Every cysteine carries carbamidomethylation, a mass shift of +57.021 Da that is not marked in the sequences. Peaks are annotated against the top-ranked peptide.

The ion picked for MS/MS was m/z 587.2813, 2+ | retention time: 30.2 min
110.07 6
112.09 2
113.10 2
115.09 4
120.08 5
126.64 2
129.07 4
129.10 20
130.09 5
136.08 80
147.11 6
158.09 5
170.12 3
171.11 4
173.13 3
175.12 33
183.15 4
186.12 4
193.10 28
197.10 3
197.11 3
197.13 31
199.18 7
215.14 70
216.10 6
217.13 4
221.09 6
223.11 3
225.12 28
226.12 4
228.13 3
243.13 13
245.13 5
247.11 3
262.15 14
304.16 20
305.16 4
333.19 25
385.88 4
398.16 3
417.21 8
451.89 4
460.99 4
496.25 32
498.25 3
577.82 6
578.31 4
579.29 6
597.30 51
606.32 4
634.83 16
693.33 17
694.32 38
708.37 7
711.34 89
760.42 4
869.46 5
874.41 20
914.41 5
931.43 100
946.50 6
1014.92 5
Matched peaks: 175.12 = y1, 262.15 = y2, 333.19 = y3, 496.25 = y4, 597.30 = y5, 711.34 = y6, 874.41 = y7, 931.43 = y8, 243.13 = b2, 158.09 = y1-NH3, 245.13 = y2-NH3, 579.29 = y5-H2O, 693.33 = y6-H2O, 694.32 = y6-NH3, 914.41 = y8-NH3, 225.12 = b2-H2O, 215.14 = a2, 171.11 = internal-LG, 193.10 = internal-GY-CO, 216.10 = internal-NT, 221.09 = internal-GY, 112.09 = imm(R-NH3), 136.08 = imm(Y)
Possible identities:
  ELGYNTYASR (near certain)
Modifications: none | Mass error: +1.6 ppm | Matched intensity: 74% | Cleavages seen: 8 of 9 | Protein: Fibroblast growth factor 3 (FGF3, P11487) | Location: 123-132 | Organism: Homo sapiens | Observed mass: 1172.548 Da | Order not shown by the fragments: E1-L2

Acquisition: Source organism: Homo sapiens. Peptide fragmentation: HCD.